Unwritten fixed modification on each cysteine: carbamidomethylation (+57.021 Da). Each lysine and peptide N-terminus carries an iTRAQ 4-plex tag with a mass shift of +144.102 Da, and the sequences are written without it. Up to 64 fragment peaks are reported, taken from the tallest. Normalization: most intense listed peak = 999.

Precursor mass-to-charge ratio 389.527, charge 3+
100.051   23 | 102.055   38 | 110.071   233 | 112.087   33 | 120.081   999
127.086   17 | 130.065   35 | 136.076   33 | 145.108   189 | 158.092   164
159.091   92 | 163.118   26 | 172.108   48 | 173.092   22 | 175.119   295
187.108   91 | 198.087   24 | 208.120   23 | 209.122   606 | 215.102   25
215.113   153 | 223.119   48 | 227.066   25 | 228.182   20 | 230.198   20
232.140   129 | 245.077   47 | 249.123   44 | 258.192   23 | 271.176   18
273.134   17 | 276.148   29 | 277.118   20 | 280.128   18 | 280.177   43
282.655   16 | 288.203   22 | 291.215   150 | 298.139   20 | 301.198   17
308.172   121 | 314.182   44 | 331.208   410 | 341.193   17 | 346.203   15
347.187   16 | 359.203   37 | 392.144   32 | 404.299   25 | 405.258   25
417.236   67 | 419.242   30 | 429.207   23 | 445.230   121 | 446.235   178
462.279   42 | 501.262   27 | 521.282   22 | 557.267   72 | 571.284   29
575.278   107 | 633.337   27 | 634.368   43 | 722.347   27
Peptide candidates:
- YHFEDVGR - high
Mods: only the fixed ones
Bond coverage: 7 of 7
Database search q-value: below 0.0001
Protein's organism: Mus musculus
Neutral mass: 1165.559 Da
Residues whose order the peaks leave open: none
Annotated peaks: 175.119 -> y1, 232.140 -> y2, 331.208 -> y3, 446.235 -> y4, 575.278 -> y5, 722.347 -> y6, 308.172 -> b1, 445.230 -> b2, 223.119 -> b2^2+, 158.092 -> y1-NH3, 215.113 -> y2-NH3, 314.182 -> y3-NH3, 429.207 -> y4-NH3, 557.267 -> y5-H2O, 280.177 -> a1, 417.236 -> a2, 187.108 -> DV-CO internal, 215.102 -> DV internal, 227.066 -> ED-H2O internal, 245.077 -> ED internal, 249.123 -> FE-CO internal, 277.118 -> FE internal, 392.144 -> FED internal, 102.055 -> E immonium, 110.071 -> H immonium, 112.087 -> R-NH3 immonium, 120.081 -> F immonium, 136.076 -> Y immonium, 145.108 -> whole tag

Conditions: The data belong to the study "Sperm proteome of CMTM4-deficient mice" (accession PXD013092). The sample analysed here came from Mus musculus. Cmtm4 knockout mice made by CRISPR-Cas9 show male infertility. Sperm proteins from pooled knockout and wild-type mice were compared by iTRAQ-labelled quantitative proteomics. The sample: material: sperm; itraq mix: Cmtm4 knockout and wild type. Proteins were cut into peptides with trypsin. MS/MS acquired on Q Exactive.